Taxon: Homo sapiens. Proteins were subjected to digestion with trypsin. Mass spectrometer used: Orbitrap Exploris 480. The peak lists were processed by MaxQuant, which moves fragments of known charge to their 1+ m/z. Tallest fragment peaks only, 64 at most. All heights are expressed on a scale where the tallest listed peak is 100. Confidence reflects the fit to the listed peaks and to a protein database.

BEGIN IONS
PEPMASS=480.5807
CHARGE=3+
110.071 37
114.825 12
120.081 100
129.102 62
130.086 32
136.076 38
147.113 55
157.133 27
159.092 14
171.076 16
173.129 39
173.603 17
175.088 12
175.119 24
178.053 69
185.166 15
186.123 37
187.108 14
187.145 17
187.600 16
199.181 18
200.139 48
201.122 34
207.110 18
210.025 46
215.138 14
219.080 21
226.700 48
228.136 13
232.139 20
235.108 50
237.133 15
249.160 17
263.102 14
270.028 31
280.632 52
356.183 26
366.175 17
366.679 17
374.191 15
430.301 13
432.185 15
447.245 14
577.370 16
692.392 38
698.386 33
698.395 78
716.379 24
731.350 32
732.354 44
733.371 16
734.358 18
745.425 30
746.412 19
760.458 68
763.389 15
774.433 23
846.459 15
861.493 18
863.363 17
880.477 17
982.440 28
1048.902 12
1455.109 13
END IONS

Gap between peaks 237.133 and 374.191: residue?
The spacing of 137.058 matches histidine (H), whose residue mass is 137.059.

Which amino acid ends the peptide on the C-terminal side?
K = lysine.

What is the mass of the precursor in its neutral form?
By the relation M = (m/z − 1.00728) × 3, M is 1438.720 Da.

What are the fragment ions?
147.113 is y1 +K, 430.301 is y4 +LAV, 577.370 is y5 +F, 692.392 is y6 +D, 880.477 is y8 +ST, 237.133 is b2 +HV, 374.191 is b3 +H, 187.600 is b3^2, 280.632 is b5^2 +AD, 863.363 is b8 +STD, 432.185 is b8^2, 129.102 is y1-18, 130.086 is y1-17, 356.183 is b3-18, 110.071 is Imm-H, 120.081 is Imm-F

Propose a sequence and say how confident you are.
1. HVHADSTDFLAVK, near certain

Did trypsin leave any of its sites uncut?
None present.